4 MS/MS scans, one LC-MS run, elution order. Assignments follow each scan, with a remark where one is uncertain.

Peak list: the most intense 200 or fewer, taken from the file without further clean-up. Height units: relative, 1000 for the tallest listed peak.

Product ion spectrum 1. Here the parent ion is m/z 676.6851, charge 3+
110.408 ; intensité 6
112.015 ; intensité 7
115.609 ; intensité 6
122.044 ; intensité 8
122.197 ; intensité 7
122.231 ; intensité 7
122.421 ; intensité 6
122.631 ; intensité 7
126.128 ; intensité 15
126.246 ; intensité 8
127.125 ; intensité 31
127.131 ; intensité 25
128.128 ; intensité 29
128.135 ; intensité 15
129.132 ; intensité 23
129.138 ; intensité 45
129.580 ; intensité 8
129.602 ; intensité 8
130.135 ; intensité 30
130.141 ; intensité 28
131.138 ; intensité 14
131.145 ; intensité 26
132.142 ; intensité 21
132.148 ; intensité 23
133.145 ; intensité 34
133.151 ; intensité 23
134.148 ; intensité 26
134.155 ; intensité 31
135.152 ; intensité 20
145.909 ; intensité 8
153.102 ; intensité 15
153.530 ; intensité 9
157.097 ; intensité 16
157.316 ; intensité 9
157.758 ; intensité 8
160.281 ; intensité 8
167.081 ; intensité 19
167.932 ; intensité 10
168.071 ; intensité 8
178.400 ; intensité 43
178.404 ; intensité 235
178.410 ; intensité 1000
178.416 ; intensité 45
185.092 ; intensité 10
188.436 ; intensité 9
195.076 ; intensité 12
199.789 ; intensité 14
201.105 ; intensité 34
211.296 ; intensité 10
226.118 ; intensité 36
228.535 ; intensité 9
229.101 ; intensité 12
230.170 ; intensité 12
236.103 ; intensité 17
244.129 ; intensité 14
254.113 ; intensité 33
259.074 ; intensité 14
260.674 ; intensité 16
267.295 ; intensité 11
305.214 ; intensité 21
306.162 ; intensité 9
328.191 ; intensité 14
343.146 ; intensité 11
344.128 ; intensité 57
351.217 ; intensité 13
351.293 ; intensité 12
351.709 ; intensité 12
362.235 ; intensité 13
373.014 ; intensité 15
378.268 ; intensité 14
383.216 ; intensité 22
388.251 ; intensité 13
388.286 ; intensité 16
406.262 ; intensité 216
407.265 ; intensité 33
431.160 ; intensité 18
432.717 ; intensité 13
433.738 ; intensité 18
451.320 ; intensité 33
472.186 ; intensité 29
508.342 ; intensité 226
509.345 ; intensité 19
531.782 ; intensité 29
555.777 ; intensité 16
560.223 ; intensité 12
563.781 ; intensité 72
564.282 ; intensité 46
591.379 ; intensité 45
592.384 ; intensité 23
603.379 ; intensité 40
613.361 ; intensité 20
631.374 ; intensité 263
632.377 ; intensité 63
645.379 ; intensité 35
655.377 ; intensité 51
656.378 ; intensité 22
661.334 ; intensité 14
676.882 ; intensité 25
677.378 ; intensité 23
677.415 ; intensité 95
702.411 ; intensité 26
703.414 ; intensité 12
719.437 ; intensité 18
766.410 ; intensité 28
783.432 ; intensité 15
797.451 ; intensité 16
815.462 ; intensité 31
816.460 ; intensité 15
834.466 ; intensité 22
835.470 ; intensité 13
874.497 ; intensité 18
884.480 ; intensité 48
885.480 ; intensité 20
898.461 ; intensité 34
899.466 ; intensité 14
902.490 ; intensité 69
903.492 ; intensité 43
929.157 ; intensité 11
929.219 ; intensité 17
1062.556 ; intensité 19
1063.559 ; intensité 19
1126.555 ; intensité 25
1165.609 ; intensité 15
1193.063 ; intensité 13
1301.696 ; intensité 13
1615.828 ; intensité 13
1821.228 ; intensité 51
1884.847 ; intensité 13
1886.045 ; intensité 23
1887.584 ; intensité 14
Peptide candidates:
1. [+304.2071]-TPQPSSPMDQM[+15.9949]GK[+304.2071] (confidence 99%)
Peak annotations: 126.128 (reporter ion); 127.125 (reporter ion); 127.131 (reporter ion); 128.128 (reporter ion); 128.135 (reporter ion); 129.132 (reporter ion); 129.138 (reporter ion); 130.135 (reporter ion); 130.141 (reporter ion); 131.138 (reporter ion); 131.145 (reporter ion); 132.142 (reporter ion); 132.148 (reporter ion); 133.145 (reporter ion); 133.151 (reporter ion); 134.148 (reporter ion); 134.155 (reporter ion); 135.152 (reporter ion); 305.214 (intact tag); 328.191 (y3^2); 344.128 (int PMD); 378.268 (a1); 406.262 (b1); 407.265 (b1 isotope); 431.160 (int SPMD); 451.320 (y1); 472.186 (int PMDQ); 508.342 (y2); 509.345 (y2 isotope); 531.782 (y7-CH4SO^2); 563.781 (y7^2); 564.282 (y7^2 isotope); 591.379 (y3-CH4SO); 592.384 (y3-CH4SO isotope); 603.379 (a3); 613.361 (b3-H2O); 631.374 (b3); 632.377 (b3 isotope); 655.377 (y3); 656.378 (y3 isotope); 719.437 (y4-CH4SO); 766.410 (y4-NH3); 783.432 (y4); 797.451 (b5-H2O); 815.462 (b5); 816.460 (b5 isotope); 834.466 (y5-CH4SO); 835.470 (y5-CH4SO isotope); 874.497 (a6); 884.480 (b6-H2O); 885.480 (b6-H2O isotope); 898.461 (y5); 899.466 (y5 isotope); 902.490 (b6); 903.492 (b6 isotope); 1062.556 (y7-CH4SO); 1063.559 (y7-CH4SO isotope); 1126.555 (y7)

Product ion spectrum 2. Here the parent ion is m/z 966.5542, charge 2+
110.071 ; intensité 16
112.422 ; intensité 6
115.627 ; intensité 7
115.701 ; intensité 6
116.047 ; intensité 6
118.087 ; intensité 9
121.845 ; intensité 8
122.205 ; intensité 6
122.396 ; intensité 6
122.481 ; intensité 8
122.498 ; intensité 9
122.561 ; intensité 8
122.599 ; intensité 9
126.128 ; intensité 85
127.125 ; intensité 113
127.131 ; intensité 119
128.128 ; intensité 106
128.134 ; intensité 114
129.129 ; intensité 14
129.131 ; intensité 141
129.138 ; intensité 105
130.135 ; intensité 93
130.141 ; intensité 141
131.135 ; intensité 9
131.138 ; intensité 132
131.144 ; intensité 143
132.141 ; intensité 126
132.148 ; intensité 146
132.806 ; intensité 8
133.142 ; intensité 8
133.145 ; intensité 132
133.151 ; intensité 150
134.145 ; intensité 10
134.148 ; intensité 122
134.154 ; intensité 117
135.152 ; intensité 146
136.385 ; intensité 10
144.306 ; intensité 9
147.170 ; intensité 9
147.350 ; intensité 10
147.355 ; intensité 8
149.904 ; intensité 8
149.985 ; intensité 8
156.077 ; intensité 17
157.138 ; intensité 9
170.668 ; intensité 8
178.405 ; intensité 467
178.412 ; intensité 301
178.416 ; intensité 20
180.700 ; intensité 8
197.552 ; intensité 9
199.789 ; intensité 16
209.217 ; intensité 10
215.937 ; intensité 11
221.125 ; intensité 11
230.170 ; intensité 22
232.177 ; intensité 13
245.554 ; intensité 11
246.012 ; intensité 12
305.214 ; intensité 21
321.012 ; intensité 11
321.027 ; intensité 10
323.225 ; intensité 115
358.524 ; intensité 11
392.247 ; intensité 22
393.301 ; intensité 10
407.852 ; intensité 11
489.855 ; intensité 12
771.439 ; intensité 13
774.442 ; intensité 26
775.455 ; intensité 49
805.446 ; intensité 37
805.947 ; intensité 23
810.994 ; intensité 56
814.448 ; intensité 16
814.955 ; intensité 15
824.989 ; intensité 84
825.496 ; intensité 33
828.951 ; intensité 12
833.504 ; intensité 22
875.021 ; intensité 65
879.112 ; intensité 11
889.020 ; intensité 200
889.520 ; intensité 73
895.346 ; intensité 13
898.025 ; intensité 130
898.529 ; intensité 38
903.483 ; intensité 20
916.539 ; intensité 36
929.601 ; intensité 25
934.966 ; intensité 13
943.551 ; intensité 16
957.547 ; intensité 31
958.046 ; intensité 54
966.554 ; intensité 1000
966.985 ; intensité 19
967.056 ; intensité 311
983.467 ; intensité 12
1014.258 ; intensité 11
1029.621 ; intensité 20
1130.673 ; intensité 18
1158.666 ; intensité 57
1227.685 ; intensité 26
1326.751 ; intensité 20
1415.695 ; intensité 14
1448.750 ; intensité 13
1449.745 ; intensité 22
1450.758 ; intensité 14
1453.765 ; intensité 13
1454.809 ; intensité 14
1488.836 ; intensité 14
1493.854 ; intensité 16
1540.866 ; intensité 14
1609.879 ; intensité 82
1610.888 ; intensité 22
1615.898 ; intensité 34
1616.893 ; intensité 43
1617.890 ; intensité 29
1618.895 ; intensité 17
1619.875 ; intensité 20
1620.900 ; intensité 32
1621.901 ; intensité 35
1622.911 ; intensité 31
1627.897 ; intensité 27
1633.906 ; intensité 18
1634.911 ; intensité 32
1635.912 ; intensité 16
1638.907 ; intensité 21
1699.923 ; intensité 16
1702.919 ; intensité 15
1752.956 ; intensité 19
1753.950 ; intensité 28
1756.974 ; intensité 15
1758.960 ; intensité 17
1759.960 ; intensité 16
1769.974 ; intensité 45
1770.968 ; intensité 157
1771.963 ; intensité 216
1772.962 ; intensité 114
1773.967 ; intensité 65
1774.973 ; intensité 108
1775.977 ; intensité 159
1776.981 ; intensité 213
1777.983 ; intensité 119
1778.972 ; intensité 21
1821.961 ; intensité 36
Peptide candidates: no peptide assigned

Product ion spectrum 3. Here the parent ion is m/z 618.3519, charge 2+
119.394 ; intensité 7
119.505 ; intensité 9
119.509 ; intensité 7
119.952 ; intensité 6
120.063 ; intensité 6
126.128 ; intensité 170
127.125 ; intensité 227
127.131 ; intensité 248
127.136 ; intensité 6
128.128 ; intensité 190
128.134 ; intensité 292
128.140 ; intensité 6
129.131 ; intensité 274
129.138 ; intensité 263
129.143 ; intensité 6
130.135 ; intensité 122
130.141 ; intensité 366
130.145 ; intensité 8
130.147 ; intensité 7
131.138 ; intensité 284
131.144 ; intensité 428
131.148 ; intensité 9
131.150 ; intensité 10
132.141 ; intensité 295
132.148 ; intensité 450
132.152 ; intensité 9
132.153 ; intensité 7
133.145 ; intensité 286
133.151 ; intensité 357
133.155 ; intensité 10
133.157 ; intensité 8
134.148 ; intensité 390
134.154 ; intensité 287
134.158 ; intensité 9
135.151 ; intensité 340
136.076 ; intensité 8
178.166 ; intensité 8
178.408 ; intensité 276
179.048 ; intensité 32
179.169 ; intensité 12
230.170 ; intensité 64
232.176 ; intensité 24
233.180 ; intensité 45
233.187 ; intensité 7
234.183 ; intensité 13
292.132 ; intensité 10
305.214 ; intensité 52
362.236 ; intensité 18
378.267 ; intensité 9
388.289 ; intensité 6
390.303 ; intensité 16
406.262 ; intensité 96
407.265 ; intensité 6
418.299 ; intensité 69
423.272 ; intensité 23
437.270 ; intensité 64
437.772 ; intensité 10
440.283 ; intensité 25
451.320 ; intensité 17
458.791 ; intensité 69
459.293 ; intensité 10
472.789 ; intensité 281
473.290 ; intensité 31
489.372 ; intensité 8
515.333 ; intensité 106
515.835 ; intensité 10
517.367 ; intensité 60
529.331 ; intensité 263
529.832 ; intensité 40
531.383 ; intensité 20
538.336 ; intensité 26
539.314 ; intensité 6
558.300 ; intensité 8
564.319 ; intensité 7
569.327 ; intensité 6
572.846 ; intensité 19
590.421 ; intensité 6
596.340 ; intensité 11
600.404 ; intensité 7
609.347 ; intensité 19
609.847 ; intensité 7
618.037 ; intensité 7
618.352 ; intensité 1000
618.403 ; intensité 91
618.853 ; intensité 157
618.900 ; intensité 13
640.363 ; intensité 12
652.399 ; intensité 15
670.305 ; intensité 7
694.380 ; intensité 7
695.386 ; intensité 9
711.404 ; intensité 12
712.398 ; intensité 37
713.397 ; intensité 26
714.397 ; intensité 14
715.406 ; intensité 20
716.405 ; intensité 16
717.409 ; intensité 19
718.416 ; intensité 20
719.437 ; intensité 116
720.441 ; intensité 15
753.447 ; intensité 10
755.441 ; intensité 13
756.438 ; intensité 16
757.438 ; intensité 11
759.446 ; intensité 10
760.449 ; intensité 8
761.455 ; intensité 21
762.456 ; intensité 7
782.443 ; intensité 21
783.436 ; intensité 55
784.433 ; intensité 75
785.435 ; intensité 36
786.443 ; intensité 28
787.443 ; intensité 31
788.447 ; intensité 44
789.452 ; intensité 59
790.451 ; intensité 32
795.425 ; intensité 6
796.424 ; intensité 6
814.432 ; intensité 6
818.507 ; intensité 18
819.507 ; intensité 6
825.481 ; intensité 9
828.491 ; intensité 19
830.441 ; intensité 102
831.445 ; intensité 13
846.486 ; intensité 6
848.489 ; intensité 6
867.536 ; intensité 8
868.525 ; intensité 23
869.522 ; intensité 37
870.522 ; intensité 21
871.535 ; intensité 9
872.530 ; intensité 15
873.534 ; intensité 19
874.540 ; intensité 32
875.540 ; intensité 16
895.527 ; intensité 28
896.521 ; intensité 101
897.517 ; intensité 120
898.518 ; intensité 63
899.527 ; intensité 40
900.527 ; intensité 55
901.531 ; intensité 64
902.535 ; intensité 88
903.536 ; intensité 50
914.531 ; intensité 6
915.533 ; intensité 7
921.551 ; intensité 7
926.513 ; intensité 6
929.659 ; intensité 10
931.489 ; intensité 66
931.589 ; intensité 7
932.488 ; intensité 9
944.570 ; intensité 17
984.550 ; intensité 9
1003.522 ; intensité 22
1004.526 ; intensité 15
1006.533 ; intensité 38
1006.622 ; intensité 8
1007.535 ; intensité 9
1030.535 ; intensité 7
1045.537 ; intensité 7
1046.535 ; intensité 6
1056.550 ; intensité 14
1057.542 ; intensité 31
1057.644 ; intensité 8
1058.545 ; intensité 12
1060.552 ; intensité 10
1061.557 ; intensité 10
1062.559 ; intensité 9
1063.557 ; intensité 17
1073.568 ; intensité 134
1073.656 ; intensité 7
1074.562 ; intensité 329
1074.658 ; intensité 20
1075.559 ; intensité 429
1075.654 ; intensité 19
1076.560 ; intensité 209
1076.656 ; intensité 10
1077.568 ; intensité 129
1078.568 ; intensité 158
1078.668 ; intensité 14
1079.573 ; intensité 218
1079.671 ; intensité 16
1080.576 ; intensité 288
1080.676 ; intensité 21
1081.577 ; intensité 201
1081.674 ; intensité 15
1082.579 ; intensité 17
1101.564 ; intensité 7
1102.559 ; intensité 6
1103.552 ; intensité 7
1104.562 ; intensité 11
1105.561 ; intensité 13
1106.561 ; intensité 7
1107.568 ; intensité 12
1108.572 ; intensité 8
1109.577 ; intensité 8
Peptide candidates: unidentified

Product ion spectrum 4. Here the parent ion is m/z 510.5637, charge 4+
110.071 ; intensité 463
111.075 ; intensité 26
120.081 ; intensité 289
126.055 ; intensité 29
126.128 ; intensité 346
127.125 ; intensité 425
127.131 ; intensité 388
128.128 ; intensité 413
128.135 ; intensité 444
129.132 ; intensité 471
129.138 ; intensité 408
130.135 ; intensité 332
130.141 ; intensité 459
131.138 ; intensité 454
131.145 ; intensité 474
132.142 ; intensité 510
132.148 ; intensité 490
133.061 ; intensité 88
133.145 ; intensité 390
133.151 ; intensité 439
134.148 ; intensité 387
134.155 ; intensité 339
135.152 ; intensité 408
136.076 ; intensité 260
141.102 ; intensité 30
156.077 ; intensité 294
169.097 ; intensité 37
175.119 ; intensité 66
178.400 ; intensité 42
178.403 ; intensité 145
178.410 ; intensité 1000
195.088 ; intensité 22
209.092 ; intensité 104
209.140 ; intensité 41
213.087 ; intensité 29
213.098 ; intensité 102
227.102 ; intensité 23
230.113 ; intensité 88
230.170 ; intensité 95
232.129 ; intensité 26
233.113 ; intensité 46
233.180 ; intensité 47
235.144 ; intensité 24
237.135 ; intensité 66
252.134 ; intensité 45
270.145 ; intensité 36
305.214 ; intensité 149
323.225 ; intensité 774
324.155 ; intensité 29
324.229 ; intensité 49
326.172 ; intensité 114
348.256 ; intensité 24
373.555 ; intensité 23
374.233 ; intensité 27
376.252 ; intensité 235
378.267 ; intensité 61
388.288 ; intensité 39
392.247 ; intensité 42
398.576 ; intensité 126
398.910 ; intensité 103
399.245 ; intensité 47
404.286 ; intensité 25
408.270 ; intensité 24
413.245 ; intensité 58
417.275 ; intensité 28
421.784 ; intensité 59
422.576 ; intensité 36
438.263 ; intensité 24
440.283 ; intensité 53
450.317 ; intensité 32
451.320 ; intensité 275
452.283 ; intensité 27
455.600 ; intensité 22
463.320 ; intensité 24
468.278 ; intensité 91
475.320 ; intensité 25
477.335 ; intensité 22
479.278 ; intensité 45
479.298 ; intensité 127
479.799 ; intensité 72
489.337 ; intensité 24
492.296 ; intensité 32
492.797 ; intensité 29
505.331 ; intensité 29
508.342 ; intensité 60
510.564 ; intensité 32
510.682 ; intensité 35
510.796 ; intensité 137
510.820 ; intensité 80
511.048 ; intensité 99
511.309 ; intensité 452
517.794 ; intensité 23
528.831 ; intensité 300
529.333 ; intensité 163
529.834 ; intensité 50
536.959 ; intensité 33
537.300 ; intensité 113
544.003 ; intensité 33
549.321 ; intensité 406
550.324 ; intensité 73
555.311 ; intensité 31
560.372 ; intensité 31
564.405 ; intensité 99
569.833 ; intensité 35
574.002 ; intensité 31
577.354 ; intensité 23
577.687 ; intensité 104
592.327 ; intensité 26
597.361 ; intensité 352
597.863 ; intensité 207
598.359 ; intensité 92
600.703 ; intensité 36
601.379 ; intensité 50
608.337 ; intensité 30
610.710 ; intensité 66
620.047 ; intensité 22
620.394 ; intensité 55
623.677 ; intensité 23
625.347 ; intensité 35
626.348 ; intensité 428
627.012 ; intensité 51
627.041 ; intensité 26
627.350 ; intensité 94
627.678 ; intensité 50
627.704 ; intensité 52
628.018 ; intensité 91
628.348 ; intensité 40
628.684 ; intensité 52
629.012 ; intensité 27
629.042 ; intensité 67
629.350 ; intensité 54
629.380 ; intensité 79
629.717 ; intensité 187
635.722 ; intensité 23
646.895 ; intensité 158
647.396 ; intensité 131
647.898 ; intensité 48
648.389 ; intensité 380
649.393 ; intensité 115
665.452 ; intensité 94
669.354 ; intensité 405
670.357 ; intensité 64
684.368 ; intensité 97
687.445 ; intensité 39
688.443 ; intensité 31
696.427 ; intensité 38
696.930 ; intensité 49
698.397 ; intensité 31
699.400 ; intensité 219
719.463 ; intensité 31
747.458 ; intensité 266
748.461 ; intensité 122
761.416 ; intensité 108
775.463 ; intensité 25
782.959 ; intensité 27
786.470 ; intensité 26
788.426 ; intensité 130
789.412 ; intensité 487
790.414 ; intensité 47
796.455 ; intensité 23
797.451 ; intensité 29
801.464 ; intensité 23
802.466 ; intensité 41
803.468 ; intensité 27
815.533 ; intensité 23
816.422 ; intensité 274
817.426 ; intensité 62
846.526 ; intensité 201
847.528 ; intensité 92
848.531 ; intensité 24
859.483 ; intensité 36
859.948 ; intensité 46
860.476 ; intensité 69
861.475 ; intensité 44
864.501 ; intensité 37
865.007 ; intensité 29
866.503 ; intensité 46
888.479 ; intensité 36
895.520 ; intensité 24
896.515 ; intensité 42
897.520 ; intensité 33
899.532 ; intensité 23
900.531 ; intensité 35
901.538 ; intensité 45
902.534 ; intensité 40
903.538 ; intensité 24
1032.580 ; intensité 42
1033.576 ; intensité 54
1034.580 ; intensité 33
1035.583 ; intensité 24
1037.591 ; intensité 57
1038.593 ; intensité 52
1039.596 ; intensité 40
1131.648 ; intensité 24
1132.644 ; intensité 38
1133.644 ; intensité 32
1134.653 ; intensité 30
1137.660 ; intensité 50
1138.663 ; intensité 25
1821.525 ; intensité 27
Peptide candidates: not identified

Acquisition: The sample was obtained from Homo sapiens. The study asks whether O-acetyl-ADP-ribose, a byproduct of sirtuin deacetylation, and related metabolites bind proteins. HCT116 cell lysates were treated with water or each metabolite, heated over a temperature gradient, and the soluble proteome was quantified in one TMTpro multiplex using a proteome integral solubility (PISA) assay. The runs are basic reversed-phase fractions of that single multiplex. Sample details: strain: HCT116; material: cell lysate; extract: soluble fraction after 48-58 °C heat gradient; multiplexed treatments: water control, O-acetyl-ADP-ribose, ADP-ribose, nicotinamide, NAD, AMP (1 mM each). The digesting enzyme was trypsin. Mass spectrometer Orbitrap Fusion Lumos, fragmentation HCD.